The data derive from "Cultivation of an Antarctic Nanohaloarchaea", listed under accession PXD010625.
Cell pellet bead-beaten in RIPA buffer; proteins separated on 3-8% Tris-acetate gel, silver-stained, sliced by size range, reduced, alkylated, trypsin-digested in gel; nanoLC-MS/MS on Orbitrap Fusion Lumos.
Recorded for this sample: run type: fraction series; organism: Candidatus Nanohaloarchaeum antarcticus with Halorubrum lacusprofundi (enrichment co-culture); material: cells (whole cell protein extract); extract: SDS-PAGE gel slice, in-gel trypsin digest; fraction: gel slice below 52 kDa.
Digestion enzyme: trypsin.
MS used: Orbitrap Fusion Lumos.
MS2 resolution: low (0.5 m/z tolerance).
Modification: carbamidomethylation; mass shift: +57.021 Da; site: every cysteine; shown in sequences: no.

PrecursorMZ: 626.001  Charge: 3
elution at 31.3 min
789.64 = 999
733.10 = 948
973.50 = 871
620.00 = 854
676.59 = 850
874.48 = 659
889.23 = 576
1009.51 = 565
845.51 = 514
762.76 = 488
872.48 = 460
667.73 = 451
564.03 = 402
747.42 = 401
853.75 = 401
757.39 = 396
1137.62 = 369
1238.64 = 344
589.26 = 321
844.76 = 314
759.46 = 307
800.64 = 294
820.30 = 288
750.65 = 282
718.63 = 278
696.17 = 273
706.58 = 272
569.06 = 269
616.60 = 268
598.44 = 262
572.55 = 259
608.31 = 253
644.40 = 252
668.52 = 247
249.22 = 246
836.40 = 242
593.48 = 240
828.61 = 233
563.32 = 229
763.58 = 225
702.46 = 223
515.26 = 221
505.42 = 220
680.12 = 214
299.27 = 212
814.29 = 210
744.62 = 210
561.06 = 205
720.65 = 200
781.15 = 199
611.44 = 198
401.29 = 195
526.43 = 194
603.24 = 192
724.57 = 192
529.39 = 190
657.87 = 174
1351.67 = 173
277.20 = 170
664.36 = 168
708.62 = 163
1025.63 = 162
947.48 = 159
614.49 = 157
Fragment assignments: 401.29 (y3 +PER); 515.26 (y4 +N); 644.40 (y5 +E); 757.39 (y6 +L); 872.48 (y7 +D); 1009.51 (y8 +H); 505.42 (y8^2); 1137.62 (y9 +Q); 1238.64 (y10 +T); 620.00 (y10^2); 1351.67 (y11 +I); 676.59 (y11^2); 733.10 (y12^2 +L); 789.64 (y13^2 +I); 853.75 (y14^2 +Q); 889.23 (y15^2 +A); 299.27 (b3 +VAQ)
Match: VAQILITQHDLENPER (confidence 50%); VAQLLLTQHDLENPER (confidence 50%)
Leucine and isoleucine cannot be told apart here.
Measured neutral mass: 1874.981 Da